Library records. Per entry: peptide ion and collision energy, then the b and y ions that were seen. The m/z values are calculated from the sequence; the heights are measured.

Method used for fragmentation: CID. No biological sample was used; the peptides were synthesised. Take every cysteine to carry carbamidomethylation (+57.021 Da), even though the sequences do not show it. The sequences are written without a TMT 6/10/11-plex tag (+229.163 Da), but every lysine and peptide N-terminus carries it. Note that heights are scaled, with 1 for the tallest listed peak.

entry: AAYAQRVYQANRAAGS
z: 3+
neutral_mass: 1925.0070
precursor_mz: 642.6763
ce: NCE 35
Mz: [301.207,372.244,445.756,461.247,495.290,535.308,575.290,576.822,596.813,606.345,646.327,660.842,676.370,696.361,733.391,734.403,774.385,777.892,813.411,846.960,937.449,1036.517]
rel_int: [0.273,0.364,0.682,0.136,0.364,1.000,0.227,0.364,0.091,0.773,0.364,0.091,0.500,0.182,0.955,0.637,0.455,0.500,0.500,0.045,0.773,0.545]
label: ["b(1)","b(2)","b(6)^2+","y(5)","b(7)^2+","b(3)","y(6)","b(8)^2+","y(11)^2+","b(4)","y(7)","y(12)^2+","b(10)^2+","y(13)^2+","b(11)^2+","b(5)","y(8)","y(14)^2+","y(15)^2+","b(13)^2+","y(9)","y(10)"]

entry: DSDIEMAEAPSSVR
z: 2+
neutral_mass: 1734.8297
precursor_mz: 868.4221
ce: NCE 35
Mz: [345.197,361.219,432.229,448.251,474.234,545.304,547.256,616.341,652.811,660.340,696.327,745.384,789.383,816.421,920.423,947.461,991.460,1076.504,1120.503,1189.588,1191.540,1288.593,1304.615,1375.625,1391.647,1462.657,1561.725]
rel_int: [0.350,0.040,0.080,0.020,0.020,0.200,1.000,0.960,0.020,0.200,0.110,0.180,0.680,0.320,0.320,0.410,0.300,0.340,0.920,0.890,0.530,0.030,0.100,0.030,0.390,0.050,0.110]
label: ["b(1)","y(3)","b(2)","y(4)","y(9)^2+","y(5)","b(3)","y(6)","y(12)^2+","b(4)","y(13)^2+","y(7)","b(5)","y(8)","b(6)","y(9)","b(7)","y(10)","b(8)","y(11)","b(9)","b(10)","y(12)","b(11)","y(13)","b(12)","b(13)"]

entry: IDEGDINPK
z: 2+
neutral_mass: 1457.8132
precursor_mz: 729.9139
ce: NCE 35
Mz: [343.254,376.276,458.281,473.328,587.371,644.345,700.456,759.372,815.482,872.504,986.499,1001.547,1083.552,1116.573]
rel_int: [0.110,0.200,0.510,0.690,0.360,0.060,0.750,1.000,0.050,0.390,0.500,0.340,0.040,0.220]
label: ["b(1)","y(1)","b(2)","y(2)","y(3)","b(4)","y(4)","b(5)","y(5)","y(6)","b(7)","y(7)","b(8)","y(8)"]

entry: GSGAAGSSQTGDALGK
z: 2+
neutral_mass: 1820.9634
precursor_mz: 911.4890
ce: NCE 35
Mz: [287.192,374.224,376.276,431.245,433.297,502.282,546.381,573.319,617.418,625.333,630.341,717.373,732.445,789.467,804.405,890.514,932.464,1018.573,1033.511,1090.533,1105.605,1192.637,1205.560,1249.659,1276.597,1320.696,1389.681,1391.733,1446.702,1448.754,1535.786]
rel_int: [0.010,0.060,0.090,0.080,0.230,0.140,0.100,0.150,1.000,0.010,0.090,0.120,0.080,0.150,0.070,0.150,0.100,0.040,0.080,0.020,0.110,0.060,0.870,0.200,0.090,0.130,0.130,0.040,0.070,0.040,0.020]
label: ["b(1)","b(2)","y(1)","b(3)","y(2)","b(4)","y(3)","b(5)","y(4)","y(11)^2+","b(6)","b(7)","y(5)","y(6)","b(8)","y(7)","b(9)","y(8)","b(10)","b(11)","y(9)","y(10)","b(12)","y(11)","b(13)","y(12)","b(14)","y(13)","b(15)","y(14)","y(15)"]

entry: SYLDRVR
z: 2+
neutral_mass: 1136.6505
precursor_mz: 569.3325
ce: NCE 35
Mz: [175.119,274.187,317.202,411.235,430.288,432.742,480.266,482.277,545.315,593.350,658.399,708.377,821.463,864.478,963.546]
rel_int: [0.049,0.098,0.037,0.012,0.598,0.098,0.073,0.598,0.085,0.037,0.012,1.000,0.024,0.037,0.134]
label: ["y(1)","y(2)","b(1)","y(6)^2+","y(3)","b(5)^2+","b(2)","b(6)^2+","y(4)","b(3)","y(5)","b(4)","y(6)","b(5)","b(6)"]

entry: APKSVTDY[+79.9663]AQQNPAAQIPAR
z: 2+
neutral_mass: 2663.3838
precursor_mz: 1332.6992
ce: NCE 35
Mz: [456.293,584.352,632.841,655.389,726.426,754.356,755.518,800.413,823.478,842.550,862.394,864.442,921.464,937.521,941.618,955.444,1041.027,1042.666,1065.580,1105.056,1134.073,1157.693,1193.639,1210.125,1245.643,1264.676,1400.723,1471.760,1507.705,1599.818,1622.732,1723.780,1727.877,1822.848,1841.920,1909.880]
rel_int: [0.100,0.020,0.020,0.060,0.040,0.010,0.230,0.030,0.520,0.120,0.010,0.030,0.050,0.190,0.180,0.030,0.020,0.100,0.220,0.100,1.000,0.740,0.060,0.070,0.100,0.060,0.010,0.050,0.330,0.070,0.040,0.100,0.060,0.040,0.080,0.050]
label: ["y(4)","y(5)","y(12)^2+","y(6)","y(7)","y(13)^2+","b(3)","b(10)^2+","y(8)","b(4)","y(15)^2+","b(11)^2+","b(12)^2+","y(9)","b(5)","y(17)^2+","b(15)^2+","b(6)","y(10)","b(16)^2+","y(18)^2+","b(7)","y(11)","b(18)^2+","b(19)^2+","y(12)","b(8)","b(9)","y(13)","b(10)","y(14)","y(15)","b(11)","y(16)","b(12)","y(17)"]

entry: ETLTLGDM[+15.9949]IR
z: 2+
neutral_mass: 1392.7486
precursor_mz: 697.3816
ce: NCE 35
Mz: [288.203,359.213,360.689,435.238,460.260,550.265,573.345,607.287,674.392,720.371,787.476,821.419,844.498,934.503,959.525,1035.550,1106.560,1219.644]
rel_int: [0.030,0.150,0.020,0.360,0.100,0.030,0.170,0.100,0.230,0.060,0.150,0.100,0.090,0.070,1.000,0.160,0.080,0.080]
label: ["y(2)","b(1)","y(6)^2+","y(3)","b(2)","y(4)","b(3)","y(5)","b(4)","y(6)","b(5)","y(7)","b(6)","y(8)","b(7)","y(9)","b(8)","b(9)"]

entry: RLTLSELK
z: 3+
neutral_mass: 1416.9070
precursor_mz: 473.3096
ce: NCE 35
Mz: [188.642,193.639,245.184,250.181,300.705,357.247,376.276,386.271,400.763,409.763,465.285,489.360,499.355,521.827,600.403,618.402,705.434,713.487,800.519,818.518,919.566,929.562,1042.646]
rel_int: [0.013,0.067,0.027,0.013,0.093,0.093,1.000,0.147,0.160,0.067,0.333,0.894,0.013,0.253,0.120,0.280,0.333,0.053,0.027,0.053,0.027,0.107,0.040]
label: ["y(1)^2+","b(1)^2+","y(2)^2+","b(2)^2+","b(3)^2+","b(4)^2+","y(1)","b(1)","b(5)^2+","y(5)^2+","b(6)^2+","y(2)","b(2)","b(7)^2+","b(3)","y(3)","y(4)","b(4)","b(5)","y(5)","y(6)","b(6)","b(7)"]

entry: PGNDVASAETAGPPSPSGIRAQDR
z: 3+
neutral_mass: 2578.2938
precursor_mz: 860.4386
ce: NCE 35
Mz: [384.244,489.242,498.287,500.270,613.314,640.839,669.350,704.868,712.383,755.392,783.420,815.448,819.913,870.452,898.948,902.480,934.466,941.489,984.001,999.533,1041.514,1046.037,1070.532,1081.556,1098.536,1127.046,1145.585,1171.579,1183.618,1203.098,1242.616,1280.671,1299.638,1337.692,1580.775]
rel_int: [0.040,0.100,0.060,0.080,0.700,0.260,0.160,0.080,0.160,0.660,0.240,0.040,0.080,0.120,0.100,0.020,0.140,0.160,0.720,0.040,0.120,0.140,0.400,0.040,0.080,0.280,0.100,0.100,0.020,1.000,0.160,0.020,0.320,0.020,0.040]
label: ["b(2)","y(4)","b(3)","y(9)^2+","b(4)","y(12)^2+","y(13)^2+","y(14)^2+","b(5)","y(15)^2+","b(6)","y(7)","y(16)^2+","b(7)","y(18)^2+","y(8)","y(19)^2+","b(8)","y(20)^2+","y(9)","y(21)^2+","b(20)^2+","b(9)","b(21)^2+","y(22)^2+","y(23)^2+","b(22)^2+","b(10)","y(11)","b(23)^2+","b(11)","y(12)","b(12)","y(13)","b(15)"]

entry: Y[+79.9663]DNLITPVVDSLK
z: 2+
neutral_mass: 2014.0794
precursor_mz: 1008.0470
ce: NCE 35
Mz: [376.276,445.281,473.200,489.360,493.808,576.392,588.227,600.874,691.419,702.270,714.437,771.951,790.487,815.354,889.556,928.438,986.608,1029.486,1087.656,1126.538,1200.740,1225.607,1313.824,1324.675,1427.867,1439.702,1526.734,1542.894,1639.818]
rel_int: [0.360,0.030,0.110,0.070,0.010,0.630,0.500,0.030,0.160,0.120,0.040,0.050,0.170,0.290,0.040,0.680,1.000,0.130,0.510,0.030,0.170,0.120,0.040,0.150,0.350,0.450,0.030,0.070,0.090]
label: ["y(1)","y(6)^2+","b(1)","y(2)","y(7)^2+","y(3)","b(2)","y(9)^2+","y(4)","b(3)","y(11)^2+","y(12)^2+","y(5)","b(4)","y(6)","b(5)","y(7)","b(6)","y(8)","b(7)","y(9)","b(8)","y(10)","b(9)","y(11)","b(10)","b(11)","y(12)","b(12)"]

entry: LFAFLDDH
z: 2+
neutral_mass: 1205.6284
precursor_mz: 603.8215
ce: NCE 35
Mz: [271.104,343.254,386.131,490.323,499.215,561.360,646.283,708.428,717.320,821.512,864.389,936.539,1051.566]
rel_int: [0.270,0.090,0.120,0.170,0.110,0.250,0.050,0.350,0.040,0.270,0.090,0.840,1.000]
label: ["y(2)","b(1)","y(3)","b(2)","y(4)","b(3)","y(5)","b(4)","y(6)","b(5)","y(7)","b(6)","b(7)"]

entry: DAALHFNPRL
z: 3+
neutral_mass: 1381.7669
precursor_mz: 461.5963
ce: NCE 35
Mz: [345.197,369.211,385.256,392.217,416.234,442.745,448.759,487.271,499.299,519.796,600.355,646.367,737.414,783.426]
rel_int: [0.110,0.490,0.160,0.360,0.040,0.090,0.030,0.260,0.490,0.160,1.000,0.860,0.030,0.080]
label: ["b(1)","b(5)^2+","y(3)","y(6)^2+","b(2)","b(6)^2+","y(7)^2+","b(3)","y(4)","y(9)^2+","b(4)","y(5)","b(5)","y(6)"]

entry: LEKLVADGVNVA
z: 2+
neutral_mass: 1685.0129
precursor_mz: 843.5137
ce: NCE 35
Mz: [343.254,472.297,556.876,614.389,642.900,692.434,749.456,798.990,942.639,1041.707,1112.744,1214.731,1227.771,1284.793,1343.773,1383.861]
rel_int: [0.010,0.050,0.080,0.990,0.210,0.330,1.000,0.510,0.040,0.090,0.050,0.020,0.050,0.010,0.010,0.040]
label: ["b(1)","b(2)","b(6)^2+","b(7)^2+","b(8)^2+","b(9)^2+","b(10)^2+","b(11)^2+","b(4)","b(5)","b(6)","y(10)","b(7)","b(8)","y(11)","b(9)"]

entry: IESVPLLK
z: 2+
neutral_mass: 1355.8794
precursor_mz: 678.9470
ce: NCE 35
Mz: [343.254,376.276,472.297,489.360,559.329,602.444,658.397,699.497,755.450,798.565,868.534,885.597,981.618,1014.640]
rel_int: [0.090,0.250,0.170,0.110,0.200,0.060,0.520,1.000,0.020,0.040,0.070,0.150,0.100,0.160]
label: ["b(1)","y(1)","b(2)","y(2)","b(3)","y(3)","b(4)","y(4)","b(5)","y(5)","b(6)","y(6)","b(7)","y(7)"]